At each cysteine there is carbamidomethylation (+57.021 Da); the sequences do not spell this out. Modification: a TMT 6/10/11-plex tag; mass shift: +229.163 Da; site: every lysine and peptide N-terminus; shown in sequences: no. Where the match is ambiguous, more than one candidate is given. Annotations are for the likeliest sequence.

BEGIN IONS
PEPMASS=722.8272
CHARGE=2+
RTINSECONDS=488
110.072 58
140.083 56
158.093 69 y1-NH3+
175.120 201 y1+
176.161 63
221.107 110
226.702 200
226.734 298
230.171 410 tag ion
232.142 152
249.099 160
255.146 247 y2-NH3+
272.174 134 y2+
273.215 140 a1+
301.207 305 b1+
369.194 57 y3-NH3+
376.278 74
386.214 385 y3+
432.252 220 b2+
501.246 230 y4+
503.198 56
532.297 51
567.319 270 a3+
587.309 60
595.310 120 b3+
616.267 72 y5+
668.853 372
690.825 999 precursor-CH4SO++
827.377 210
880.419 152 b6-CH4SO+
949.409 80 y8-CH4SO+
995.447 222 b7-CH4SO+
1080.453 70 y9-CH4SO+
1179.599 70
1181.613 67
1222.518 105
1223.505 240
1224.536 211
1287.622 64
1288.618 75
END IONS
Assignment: AMYM[Oxidation]SDDNPR
Confidence: 0.90
PTMs: oxidation on M4
Cleavages seen: 8 of 9
Source protein: LL-diaminopimelate aminotransferase, chloroplastic (DAP, Q93ZN9)
Taxon: Arabidopsis thaliana
Order not fixed by the main ion series: M4-S5

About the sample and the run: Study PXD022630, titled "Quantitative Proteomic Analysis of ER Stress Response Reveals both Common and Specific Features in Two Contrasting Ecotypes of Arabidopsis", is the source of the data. Species sampled: Arabidopsis thaliana. Sample details: material: whole seedlings. Protein cleavage by trypsin. Fragmentation by HCD; spectra measured on Q Exactive.